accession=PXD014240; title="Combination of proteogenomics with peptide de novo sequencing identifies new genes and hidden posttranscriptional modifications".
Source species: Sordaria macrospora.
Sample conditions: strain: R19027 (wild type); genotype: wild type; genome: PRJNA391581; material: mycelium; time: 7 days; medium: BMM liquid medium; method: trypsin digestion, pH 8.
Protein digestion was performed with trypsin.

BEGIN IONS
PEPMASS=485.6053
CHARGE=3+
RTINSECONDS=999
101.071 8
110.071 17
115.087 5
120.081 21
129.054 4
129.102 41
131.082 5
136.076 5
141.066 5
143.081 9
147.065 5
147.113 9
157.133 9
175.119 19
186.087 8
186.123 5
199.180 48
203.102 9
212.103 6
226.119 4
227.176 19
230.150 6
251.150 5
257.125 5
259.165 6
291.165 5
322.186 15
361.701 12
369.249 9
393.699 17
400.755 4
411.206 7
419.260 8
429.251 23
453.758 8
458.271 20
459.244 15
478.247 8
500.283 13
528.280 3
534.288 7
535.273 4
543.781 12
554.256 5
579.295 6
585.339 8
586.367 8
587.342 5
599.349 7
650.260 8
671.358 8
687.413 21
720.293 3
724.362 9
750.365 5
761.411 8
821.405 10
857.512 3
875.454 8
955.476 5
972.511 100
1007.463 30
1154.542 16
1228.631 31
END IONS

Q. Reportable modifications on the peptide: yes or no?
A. No modifications to list.

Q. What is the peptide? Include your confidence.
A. ILAANPNNIDKGSK, 0.99

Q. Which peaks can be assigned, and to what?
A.
- 129.102: y1-H2O
- 147.113: y1
- 199.180: a2
- 227.176: b2
- 257.125: int AAN
- 291.165: y3
- 369.249: b4
- 419.260: y4
- 478.247: y9-NH3++
- 534.288: y5
- 535.273: y10-NH3++
- 543.781: y10++
- 554.256: int PNNID
- 579.295: y11++
- 671.358: y13++
- 761.411: y7
- 875.454: y8
- 955.476: y9-NH3
- 972.511: y9
- 1228.631: y12

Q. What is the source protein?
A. Inositol-1-monophosphatase (SMACR_00999, A0A8S8ZN28), residues 24 to 37.